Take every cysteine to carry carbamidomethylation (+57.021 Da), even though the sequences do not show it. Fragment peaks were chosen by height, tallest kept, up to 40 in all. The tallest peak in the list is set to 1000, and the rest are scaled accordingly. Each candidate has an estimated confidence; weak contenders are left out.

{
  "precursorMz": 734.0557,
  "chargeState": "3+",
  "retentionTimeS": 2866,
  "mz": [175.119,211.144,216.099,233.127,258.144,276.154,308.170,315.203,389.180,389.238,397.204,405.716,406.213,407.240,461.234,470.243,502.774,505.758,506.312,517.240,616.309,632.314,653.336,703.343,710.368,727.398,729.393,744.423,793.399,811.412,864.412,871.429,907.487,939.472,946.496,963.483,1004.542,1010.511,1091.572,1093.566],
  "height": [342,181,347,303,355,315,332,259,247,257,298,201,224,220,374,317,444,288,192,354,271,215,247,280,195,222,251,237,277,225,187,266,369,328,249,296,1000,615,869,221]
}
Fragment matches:
- y2, 276.15
- y3, 389.24
- y6, 744.42
- y7, 907.49
- y8, 1004.54
- y8(2+), 502.77
- y9, 1091.57
- b3, 308.17
- b4, 407.24
- b5, 506.31
- b6, 653.34
- b7, 710.37
- b8, 811.41
- b8(2+), 406.21
- b9, 939.47
- b9(2+), 470.24
- b10, 1010.51
- b10(2+), 505.76
- y2-H2O, 258.14
- y6-NH3, 727.40
- b8-H2O, 793.40
- b8-H2O(2+), 397.20
- b9-H2O(2+), 461.23
- int PYQ, 389.18
- int PYQQ, 517.24
- int PYQQV, 616.31
- int PYQQVI, 729.39
Best candidate: LGHVVM[+15.9949]GTQAVSPYQQVIEK (prob. 99%)
Elemental formula: C97H158N26O30S
Error: +4.3 ppm
Cleavages seen: 14 of 19
Source protein: Eukaryotic translation initiation factor 3 subunit E (DPMN_177098, A0A9D4EAE0)
Location: 387-406
Neutral mass: 2199.145 Da
Residues whose order the peaks leave open: L1-H3, Q15-V17, E19-K20

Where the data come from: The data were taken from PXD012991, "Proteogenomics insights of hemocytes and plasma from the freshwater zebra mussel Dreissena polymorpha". Sample species: Dreissena polymorpha. Digestion: trypsin. The data come from Q Exactive.